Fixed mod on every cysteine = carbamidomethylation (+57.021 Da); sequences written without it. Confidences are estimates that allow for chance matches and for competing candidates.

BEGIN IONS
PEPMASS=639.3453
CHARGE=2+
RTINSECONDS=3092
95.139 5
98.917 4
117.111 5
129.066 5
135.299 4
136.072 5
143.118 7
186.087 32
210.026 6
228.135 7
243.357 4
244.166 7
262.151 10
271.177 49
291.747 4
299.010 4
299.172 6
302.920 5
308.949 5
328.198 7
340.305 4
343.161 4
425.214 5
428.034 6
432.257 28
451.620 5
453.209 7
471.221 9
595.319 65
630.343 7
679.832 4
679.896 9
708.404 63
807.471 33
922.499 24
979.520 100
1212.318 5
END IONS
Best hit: AGGLGDVIYGLSR
Match confidence: very high
PTMs: none; Molecular formula: C56H92N16O18; Calculated mass: 1276.6776 Da; Intensity explained: 80%; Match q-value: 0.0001; Taxon: Synechocystis sp.; Order not fixed by the main ion series: A1-G2, G10-L11, S12-R13
Identified fragments:
129.07 → b2
186.09 → b3
228.14 → GGL internal
262.15 → y2
271.18 → a4
299.17 → b4
343.16 → GLGD internal
432.26 → y4
453.21 → b6-H2O
471.22 → b6
595.32 → y5
630.34 → p-H2O²⁺
708.40 → y6
807.47 → y7
922.50 → y8
979.52 → y9

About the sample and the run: This one is from Synechocystis sp. PCC 6803 substr. GT-I. Sample details: strain: PCC 6803 substrain GT-I; material: cells; medium: BG-11; setting: turbidostat photobioreactor, artificial day-night light regime, 7% CO2. Enzymatic digestion was performed using trypsin. Instrument: Q Exactive HF, HCD.